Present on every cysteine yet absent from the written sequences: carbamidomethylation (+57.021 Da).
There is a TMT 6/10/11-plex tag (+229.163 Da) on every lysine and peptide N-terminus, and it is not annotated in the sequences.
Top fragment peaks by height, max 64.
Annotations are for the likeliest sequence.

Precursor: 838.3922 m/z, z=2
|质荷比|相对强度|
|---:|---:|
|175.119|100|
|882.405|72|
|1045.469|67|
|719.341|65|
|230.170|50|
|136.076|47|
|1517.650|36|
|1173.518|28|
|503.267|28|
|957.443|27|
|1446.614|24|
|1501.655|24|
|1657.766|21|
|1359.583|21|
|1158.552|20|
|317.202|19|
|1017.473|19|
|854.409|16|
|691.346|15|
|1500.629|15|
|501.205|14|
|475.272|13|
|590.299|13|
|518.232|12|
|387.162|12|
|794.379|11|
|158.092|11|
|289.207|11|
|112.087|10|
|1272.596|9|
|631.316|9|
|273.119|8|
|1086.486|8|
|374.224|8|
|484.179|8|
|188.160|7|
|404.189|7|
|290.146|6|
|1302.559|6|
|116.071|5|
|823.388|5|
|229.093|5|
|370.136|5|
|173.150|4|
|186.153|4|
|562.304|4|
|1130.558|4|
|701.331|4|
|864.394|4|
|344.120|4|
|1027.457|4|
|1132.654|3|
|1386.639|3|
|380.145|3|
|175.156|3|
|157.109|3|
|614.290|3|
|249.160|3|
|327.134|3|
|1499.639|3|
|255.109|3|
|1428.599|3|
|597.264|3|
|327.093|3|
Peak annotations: y1 = 175.119, y2 = 290.146, y3 = 404.189, y4 = 518.232, y5 = 631.316, y6 = 794.379, y7 = 957.443, y8 = 1086.486, y9 = 1173.518, y10 = 1302.559, y11 = 1359.583, b1 = 317.202, b2 = 374.224, b3 = 503.267, b4 = 590.299, b5 = 719.341, b6 = 882.405, b7 = 1045.469, b8 = 1158.552, b9 = 1272.596, b10 = 1386.639, b11 = 1501.655, y1-H2O = 157.109, y1-NH3 = 158.092, y2-NH3 = 273.119, y3-NH3 = 387.162, y4-NH3 = 501.205, y5-NH3 = 614.290, b5-H2O = 701.331, b6-H2O = 864.394, b7-H2O = 1027.457, a1 = 289.207, a3 = 475.272, a4 = 562.304, a5 = 691.346, a6 = 854.409, a7 = 1017.473, a8 = 1130.558, NN internal = 229.093, YY internal = 327.134, NND internal = 344.120, SEY internal = 380.145, immonium R-NH3 = 112.087, immonium Y = 136.076, whole tag = 230.170
Best candidate: SGESEYYINNDR
Est. probability: 99%
Mods: only the fixed ones
Monoisotopic mass: 1674.7688 Da
Explained intensity: 84%
Bonds covered: 11 of 11
Residues whose order the peaks leave open: none

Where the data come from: The sample derives from Staphylococcus aureus. Recorded for this sample: tmt mix: ticagrelor doses and temperatures (2D thermal proteome profiling). The sample was digested using trypsin. The mass spectrometer used for acquisition was Q Exactive.